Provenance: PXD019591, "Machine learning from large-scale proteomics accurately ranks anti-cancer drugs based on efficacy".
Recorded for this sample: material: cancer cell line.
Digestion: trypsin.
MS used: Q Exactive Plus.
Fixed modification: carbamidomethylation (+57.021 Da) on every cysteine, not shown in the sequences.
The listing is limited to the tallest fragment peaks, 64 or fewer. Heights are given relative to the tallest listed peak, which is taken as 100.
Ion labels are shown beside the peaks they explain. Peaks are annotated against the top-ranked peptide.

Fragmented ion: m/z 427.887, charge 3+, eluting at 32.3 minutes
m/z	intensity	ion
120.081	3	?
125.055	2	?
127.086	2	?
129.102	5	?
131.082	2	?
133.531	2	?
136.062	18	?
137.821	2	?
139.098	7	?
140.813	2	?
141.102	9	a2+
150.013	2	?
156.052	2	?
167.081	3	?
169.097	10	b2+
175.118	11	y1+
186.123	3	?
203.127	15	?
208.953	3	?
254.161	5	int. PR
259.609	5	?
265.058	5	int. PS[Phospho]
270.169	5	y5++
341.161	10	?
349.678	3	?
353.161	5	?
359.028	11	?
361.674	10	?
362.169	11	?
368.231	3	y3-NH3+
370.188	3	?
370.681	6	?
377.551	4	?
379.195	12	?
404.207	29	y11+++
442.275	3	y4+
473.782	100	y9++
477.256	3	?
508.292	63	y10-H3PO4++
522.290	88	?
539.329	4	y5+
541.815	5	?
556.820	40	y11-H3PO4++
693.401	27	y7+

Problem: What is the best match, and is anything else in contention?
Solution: APS[Phospho]PRPGPGPLR
Confidence in the match: firm